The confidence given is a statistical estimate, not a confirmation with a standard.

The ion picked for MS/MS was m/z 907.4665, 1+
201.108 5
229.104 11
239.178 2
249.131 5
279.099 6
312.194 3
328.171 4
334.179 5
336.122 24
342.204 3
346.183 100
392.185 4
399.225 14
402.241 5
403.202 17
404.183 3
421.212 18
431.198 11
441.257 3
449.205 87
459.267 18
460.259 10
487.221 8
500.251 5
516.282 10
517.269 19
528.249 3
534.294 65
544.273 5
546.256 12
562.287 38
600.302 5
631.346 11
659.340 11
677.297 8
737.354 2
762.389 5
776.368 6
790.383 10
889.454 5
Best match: LGYDLPMV (99%)
Theoretical neutral mass: 906.4521 Da
Precursor mass error: +7.9 ppm
Intensity explained: 78%
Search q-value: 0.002
Protein match: Spectrin alpha chain, non-erythrocytic 1 (SPTAN1, Q13813)
Location: 2355-2362
Species: Homo sapiens
Precursor neutral mass: 906.459 Da
Stretches of unproven order: L1-G2
Ion assignments:
* 201.108 = int PM-CO
* 229.104 = int PM
* 249.131 = y(2)
* 279.099 = int YD
* 328.171 = y(3)-H2O
* 334.179 = b(3)
* 336.122 = int GYD
* 346.183 = y(3)
* 392.185 = int YDL
* 421.212 = a(4)
* 431.198 = b(4)-H2O
* 441.257 = y(4)-H2O
* 449.205 = b(4)
* 459.267 = y(4)
* 534.294 = a(5)
* 544.273 = b(5)-H2O
* 562.287 = b(5)
* 631.346 = a(6)
* 659.340 = b(6)
* 737.354 = y(6)
* 762.389 = a(7)
* 776.368 = y(7)-H2O
* 790.383 = b(7)
* 889.454 = precursor-H2O

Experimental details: The sample originates from Homo sapiens. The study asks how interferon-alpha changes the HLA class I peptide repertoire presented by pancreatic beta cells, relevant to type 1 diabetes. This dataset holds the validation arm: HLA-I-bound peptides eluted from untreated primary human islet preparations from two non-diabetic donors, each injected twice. The sample: material: pancreatic islets; clinical group: non-diabetic donor; treatment: none (untreated); extract: HLA class I-bound peptides (W6/32 immunoprecipitation). Digestion: none; peptides measured without protease treatment. Spectra were acquired on timsTOF SCP.